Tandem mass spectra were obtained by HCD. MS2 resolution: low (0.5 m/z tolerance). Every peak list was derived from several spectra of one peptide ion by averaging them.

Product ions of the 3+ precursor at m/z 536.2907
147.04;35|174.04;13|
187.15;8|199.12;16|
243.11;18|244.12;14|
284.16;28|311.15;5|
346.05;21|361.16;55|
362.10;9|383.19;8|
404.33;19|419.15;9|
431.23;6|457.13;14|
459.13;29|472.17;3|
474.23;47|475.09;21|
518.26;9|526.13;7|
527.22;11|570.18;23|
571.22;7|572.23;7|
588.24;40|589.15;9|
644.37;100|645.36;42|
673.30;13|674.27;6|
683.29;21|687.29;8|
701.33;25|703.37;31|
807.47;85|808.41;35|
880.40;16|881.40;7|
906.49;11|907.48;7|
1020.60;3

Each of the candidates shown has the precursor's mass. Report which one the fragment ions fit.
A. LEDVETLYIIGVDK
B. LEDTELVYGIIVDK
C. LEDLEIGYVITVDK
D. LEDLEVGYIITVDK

Answer: B
Matched b and y ions per candidate: 9 for A, 13 for B, 6 for C and 4 for D.

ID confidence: 99%
Marked peaks: 644.37: y(6) | 807.47: y(7) | 361.16: y(3) | 474.23: y(4) | 645.36: y(6) 13C | 588.24: b(5) | 147.04: y(1) | 808.41: y(7) 13C | 459.13: b(4) | 701.33: b(6) | 570.18: b(5)-H2O | 683.29: b(6)-H2O or y(12)++ | 404.33: y(7)++ | 243.11: b(2) | 673.30: b(12)++ or a(6) | 906.49: y(8) | 589.15: b(5) 13C | 362.10: y(3) 13C | 571.22: b(5)-H2O 13C | 907.48: y(8) 13C | 431.23: a(4) | 1020.60: b(9)